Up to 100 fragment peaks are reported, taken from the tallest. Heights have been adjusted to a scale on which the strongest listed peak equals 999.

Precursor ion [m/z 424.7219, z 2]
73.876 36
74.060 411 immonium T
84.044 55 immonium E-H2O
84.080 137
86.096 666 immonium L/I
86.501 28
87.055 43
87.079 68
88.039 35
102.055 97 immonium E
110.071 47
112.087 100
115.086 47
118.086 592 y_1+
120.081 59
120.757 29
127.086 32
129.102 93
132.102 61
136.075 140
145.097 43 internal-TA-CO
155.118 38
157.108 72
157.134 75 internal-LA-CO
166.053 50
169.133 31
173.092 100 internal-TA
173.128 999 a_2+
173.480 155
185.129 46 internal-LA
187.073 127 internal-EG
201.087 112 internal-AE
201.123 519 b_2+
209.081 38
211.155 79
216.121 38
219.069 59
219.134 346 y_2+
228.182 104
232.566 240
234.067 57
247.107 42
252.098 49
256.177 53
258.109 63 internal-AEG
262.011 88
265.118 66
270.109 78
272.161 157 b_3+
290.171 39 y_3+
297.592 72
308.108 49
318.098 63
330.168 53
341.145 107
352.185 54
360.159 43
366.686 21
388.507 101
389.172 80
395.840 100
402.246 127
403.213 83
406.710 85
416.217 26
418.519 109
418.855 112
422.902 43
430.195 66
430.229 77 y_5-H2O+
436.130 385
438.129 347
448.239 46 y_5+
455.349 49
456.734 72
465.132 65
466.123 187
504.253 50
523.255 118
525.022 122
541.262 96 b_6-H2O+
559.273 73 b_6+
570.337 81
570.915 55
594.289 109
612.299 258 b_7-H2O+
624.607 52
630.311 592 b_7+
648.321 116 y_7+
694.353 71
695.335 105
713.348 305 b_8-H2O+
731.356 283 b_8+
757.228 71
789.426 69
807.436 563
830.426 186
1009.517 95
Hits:
1) SLAEGTATV: 0.99
Formula: C35H61N9O15
Share of listed intensity explained: 49%
Bond coverage: 6 of 8
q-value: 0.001
Protein: Copper-transporting ATPase 2 (ATP7B, P35670)
Location: 393-401
Protein's organism: Homo sapiens
Stretches of unproven order: S1-L2, G5-T6

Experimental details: Species: Homo sapiens. HLA-I complexes from SK-N-MC/HLA-A*02:01 cells were immunoprecipitated (bb7.2 then w6/32) and acid-eluted. Peptides were fractionated on monolithic C18 RP-HPLC into pools, then analysed label-free on an Orbitrap Fusion. The sample: run type: fraction series; strain: SK-N-MC expressing HLA-A*02:01; material: cells; health: Ewing sarcoma; treatment: untreated; extract: HLA class I peptides (bb7.2 immunoprecipitation); fraction: 2. There was no protease digestion in this experiment. Instrument: Orbitrap Fusion.